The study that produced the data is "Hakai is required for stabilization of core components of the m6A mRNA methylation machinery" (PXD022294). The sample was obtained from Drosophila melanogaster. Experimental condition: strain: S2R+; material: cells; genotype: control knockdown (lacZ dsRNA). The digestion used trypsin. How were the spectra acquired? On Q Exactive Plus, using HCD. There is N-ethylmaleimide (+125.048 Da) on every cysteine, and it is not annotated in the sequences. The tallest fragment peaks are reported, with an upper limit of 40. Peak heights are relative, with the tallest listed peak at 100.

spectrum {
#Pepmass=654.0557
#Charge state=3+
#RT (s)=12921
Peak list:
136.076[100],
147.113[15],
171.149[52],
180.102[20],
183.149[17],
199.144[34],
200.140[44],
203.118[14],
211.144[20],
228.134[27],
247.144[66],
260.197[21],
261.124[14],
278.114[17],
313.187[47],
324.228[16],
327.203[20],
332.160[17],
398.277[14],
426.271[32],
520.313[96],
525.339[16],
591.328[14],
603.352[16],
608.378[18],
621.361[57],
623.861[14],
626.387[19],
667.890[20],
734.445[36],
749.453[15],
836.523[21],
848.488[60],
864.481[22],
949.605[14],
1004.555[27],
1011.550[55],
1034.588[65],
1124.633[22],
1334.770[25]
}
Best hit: VVNIVTPLLYNITPYLK [firm]
Mods: none | Chemical formula: C95H154N20O24 | Matched intensity: 78% | Precursor neutral mass: 1959.145 Da | Order not shown by the fragments: P7-L8, P14-Y15
Peak identities: 136.076 Imm-Y | 147.113 y1 | 171.149 a2 | 183.149 internal-PL-CO | 199.144 b2 | 200.140 internal-NI-CO | 211.144 internal-PL | 228.134 internal-NI | 260.197 y2 | 261.124 internal-PY | 278.114 internal-YN | 313.187 b3 | 324.228 internal-PLL | 327.203 internal-VNI | 398.277 a4 | 426.271 b4 | 520.313 y4 | 525.339 b5 | 603.352 y5-H2O | 608.378 b6-H2O | 621.361 y5 | 626.387 b6 | 667.890 y11 2+ | 734.445 y6 | 836.523 b8 | 848.488 y7 | 949.605 b9 | 1011.550 y8 | 1124.633 y9 | 1334.770 y11